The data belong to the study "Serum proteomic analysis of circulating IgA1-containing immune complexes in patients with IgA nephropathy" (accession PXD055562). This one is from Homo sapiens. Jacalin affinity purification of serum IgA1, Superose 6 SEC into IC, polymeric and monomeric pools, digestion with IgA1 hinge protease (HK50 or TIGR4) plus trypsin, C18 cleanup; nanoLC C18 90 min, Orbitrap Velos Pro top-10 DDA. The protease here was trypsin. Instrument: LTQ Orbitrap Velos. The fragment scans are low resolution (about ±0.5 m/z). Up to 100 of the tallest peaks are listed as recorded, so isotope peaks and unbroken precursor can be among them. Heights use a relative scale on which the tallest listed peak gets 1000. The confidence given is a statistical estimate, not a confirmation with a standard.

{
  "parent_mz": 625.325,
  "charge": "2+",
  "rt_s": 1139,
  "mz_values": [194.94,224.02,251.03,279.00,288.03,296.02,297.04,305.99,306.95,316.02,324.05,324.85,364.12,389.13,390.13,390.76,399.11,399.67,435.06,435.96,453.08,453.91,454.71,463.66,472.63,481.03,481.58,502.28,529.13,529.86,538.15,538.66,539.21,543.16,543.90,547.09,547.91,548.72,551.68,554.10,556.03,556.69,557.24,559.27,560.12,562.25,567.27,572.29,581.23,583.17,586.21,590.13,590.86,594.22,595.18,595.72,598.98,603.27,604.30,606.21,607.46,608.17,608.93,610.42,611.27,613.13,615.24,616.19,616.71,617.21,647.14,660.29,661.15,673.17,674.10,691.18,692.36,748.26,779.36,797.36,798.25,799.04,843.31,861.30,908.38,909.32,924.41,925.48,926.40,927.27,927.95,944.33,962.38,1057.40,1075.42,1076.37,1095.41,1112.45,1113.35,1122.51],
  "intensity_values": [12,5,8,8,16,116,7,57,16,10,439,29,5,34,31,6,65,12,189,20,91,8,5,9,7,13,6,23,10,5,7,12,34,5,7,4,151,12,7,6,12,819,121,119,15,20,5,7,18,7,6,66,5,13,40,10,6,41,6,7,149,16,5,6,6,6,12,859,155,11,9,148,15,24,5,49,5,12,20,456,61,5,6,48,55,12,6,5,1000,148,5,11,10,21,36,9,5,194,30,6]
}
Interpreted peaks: y8+ (926.40); prec-H2O++ (616.19); y9++ (556.69); y7+ (797.36); b2+ (324.05); y9+ (1112.45); b3-H2O+ (435.06); y9-H2O++ (547.91); y6+ (660.29); y8+ isotope (927.27); y5+ (559.27); a2+ (296.02); b3+ (453.08); b4+ (590.13); y7++ (399.11); y7+ isotope (798.25); b2-H2O+ (305.99); y8-H2O+ (908.38); b5+ (691.18); b7+ (861.30); b9+ (1075.42); y3+ (389.13); y9+ isotope (1113.35); b5-H2O+ (673.17); y4+ (502.28); b9-H2O+ (1057.40); a4+ (562.25); y7-H2O+ (779.36); b3-H2O+ isotope (435.96); y6+ isotope (661.15); y5+ isotope (560.12); y8-H2O+ isotope (909.32); b9+ isotope (1076.37); b3+ isotope (453.91); b5+ isotope (692.36); b5-H2O+ isotope (674.10)
Rank 1: HWEHTGLTLR
Estimated probability: 0.99
Mods: none; Elemental formula: C56H84N18O15; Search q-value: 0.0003; From protein: Apolipoprotein B-100 (APOB, P04114); Protein positions: 4089-4098; Organism: Homo sapiens